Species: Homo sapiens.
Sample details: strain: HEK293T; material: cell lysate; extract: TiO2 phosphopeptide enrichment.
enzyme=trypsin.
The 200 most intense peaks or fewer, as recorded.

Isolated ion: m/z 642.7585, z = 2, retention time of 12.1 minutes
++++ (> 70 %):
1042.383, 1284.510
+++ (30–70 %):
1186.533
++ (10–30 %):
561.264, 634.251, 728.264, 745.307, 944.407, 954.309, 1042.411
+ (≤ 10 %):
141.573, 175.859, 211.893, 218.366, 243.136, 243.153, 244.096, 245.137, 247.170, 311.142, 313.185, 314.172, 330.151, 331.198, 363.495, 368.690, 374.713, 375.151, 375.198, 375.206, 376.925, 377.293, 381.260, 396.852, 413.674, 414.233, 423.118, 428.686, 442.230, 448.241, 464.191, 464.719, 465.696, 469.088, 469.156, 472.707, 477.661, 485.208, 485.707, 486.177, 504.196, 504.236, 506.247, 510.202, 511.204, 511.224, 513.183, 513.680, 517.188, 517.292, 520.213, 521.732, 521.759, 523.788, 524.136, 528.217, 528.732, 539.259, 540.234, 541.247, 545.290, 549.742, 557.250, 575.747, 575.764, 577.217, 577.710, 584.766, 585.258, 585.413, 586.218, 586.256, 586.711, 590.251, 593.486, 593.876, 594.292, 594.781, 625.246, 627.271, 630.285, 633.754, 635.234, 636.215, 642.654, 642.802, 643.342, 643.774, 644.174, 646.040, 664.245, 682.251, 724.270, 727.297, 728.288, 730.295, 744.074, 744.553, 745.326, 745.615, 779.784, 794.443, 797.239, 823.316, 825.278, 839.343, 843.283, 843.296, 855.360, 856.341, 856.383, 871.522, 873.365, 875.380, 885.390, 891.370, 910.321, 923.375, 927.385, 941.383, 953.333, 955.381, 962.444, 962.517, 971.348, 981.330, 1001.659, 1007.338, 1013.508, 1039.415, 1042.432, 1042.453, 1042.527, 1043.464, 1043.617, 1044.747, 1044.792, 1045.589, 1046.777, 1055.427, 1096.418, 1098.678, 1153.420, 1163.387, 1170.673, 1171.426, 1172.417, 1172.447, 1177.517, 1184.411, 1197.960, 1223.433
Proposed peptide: LEAQDS[+79.9663]GEEAR (99%)
Mods: phosphorylation on S6 | Molecular formula: C47H78N15O25P | Calculated mass: 1283.5031 Da | Mass error: -0.5 ppm | Cleavages seen: 8 of 10 | Protein: Protein ELYS (AHCTF1, Q8WYP5) | Position in protein: 1528-1538 | Organism: Homo sapiens | Precursor neutral mass: 1283.502 Da | Residues whose order the peaks leave open: E9-R11
Assignments: 375.198 [y3]; 504.236 [y4]; 561.264 [y5]; 728.264 [y6]; 843.283 [y7]; 971.348 [y8]; 486.177 [y8^2]; 1042.383 [y9]; 1171.426 [y10]; 586.218 [y10^2]; 243.136 [b2]; 314.172 [b3]; 442.230 [b4]; 557.250 [b5]; 910.321 [b8]; 630.285 [y6-H3PO4]; 745.307 [y7-H3PO4]; 825.278 [y7-H2O]; 873.365 [y8-H3PO4]; 953.333 [y8-H2O]; 954.309 [y8-NH3]; 477.661 [y8-NH3^2]; 944.407 [y9-H3PO4]; 472.707 [y9-H3PO4^2]; 513.183 [y9-NH3^2]; 1153.420 [y10-H2O]; 577.217 [y10-H2O^2]; 577.710 [y10-NH3^2]; 540.234 [b5-NH3]; 941.383 [b9-H3PO4]; 414.233 [a4]; 633.754 [precursor-H2O^2]; 634.251 [precursor-NH3^2]; 1284.510 [precursor]; 513.680 [y9-NH3^2 iso1]